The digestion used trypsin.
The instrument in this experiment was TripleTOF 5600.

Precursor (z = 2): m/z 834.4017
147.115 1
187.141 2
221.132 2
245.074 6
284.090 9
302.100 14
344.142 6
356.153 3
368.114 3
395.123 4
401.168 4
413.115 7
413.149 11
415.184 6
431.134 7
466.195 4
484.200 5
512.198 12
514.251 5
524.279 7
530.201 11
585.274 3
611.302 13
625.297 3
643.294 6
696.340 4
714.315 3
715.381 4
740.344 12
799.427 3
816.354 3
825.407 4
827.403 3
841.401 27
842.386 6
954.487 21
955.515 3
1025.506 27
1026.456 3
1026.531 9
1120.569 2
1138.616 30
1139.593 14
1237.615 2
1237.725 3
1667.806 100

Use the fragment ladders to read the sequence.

The precursor m/z of 834.4017 at charge 2+ translates to a neutral mass of 1666.789 Da.

y series, C-terminal end first, starting from the mass of water plus a proton (19.018):
y1 147.115: +128.097 = K
y(n) 524.279: +377.164 = unidentified residues
y(n) 611.302: +87.023 = S
y(n) 740.344: +129.042 = E
y(n) 841.401: +101.057 = T
y(n) 954.487: +113.086 = L/I
y(n) 1025.506: +71.019 = A
The gap from the last y ion to the whole peptide (MH+) is 642.29, which corresponds to unidentified residues

The b ions, taken from the N-terminus, build up from a proton (1.007):
b(n) 302.100: +301.093 = a gap (could be D + W, in either order)
b(n) 431.134: +129.034 = E
b(n) 530.201: +99.067 = V
b(n) 643.294: +113.093 = L/I
b(n) 827.403: +184.109 = a gap (could be A + L/I, in either order)

Together the steps give [301.093 Da]EVLALTES[377.164 Da]K, with each open stretch written as its mass. Read L as L or I.

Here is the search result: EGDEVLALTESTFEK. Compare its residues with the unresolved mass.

The gap of 301.093 is EGD, calculated 301.091.
The gap of 377.164 is TFE, calculated 377.159.
Calculated mass 1666.794 Da; observed 1666.789 Da.

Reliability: very strong, 99%
Interpreted peaks: 1667.81 is prec+, 1138.62 is y10+, 1025.51 is y9+, 841.40 is y7+, 954.49 is y8+, 302.10 is b3+, 611.30 is y5+, 512.20 is b5-H2O+, 740.34 is y6+, 530.20 is b5+, 284.09 is b3-H2O+, 524.28 is y4+, 431.13 is b4+, 643.29 is b6+, 401.17 is internal GDEV, 825.41 is prec-H2O++, 827.40 is b8+, 1120.57 is y10-H2O+, 147.12 is y1+